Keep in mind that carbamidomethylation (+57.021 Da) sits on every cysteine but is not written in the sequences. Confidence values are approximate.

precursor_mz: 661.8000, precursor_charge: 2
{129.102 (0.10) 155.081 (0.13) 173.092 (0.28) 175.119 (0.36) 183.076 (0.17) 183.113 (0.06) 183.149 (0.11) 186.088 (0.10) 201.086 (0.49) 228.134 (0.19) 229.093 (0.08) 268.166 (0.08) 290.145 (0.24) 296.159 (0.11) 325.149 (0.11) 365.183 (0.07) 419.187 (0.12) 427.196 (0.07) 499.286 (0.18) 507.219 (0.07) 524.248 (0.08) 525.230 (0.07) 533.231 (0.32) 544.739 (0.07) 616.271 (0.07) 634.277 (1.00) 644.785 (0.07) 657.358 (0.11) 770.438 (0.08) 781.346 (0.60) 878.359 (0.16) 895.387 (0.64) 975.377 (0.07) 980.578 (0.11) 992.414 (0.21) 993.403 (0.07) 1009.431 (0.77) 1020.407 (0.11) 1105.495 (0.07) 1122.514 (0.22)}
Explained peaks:
m/z 634.277: y5
m/z 1009.431: y8
m/z 895.387: y7
m/z 781.346: y6
m/z 201.086: b2
m/z 175.119: y1
m/z 533.231: y4
m/z 173.092: a2
m/z 290.145: y2
m/z 1122.514: y9
m/z 228.134: LN internal
m/z 183.076: b2-H2O
m/z 878.359: y7-NH3
m/z 419.187: y3
m/z 296.159: b3-H2O
m/z 229.093: NN internal
m/z 524.248: b5-H2O
m/z 616.271: y5-H2O
m/z 1105.495: y9-NH3
m/z 525.230: b5-NH3
Peptide: EALNNFTNEDR - secure, 99%
PTMs: none
Monoisotopic mass: 1321.5899 Da
Precursor error: -3.3 ppm
Bond coverage: 9 of 10
Taxon: Homo sapiens
Precursor neutral mass: 1321.585 Da

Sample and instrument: This sample is of Homo sapiens origin. Fragmentation: HCD.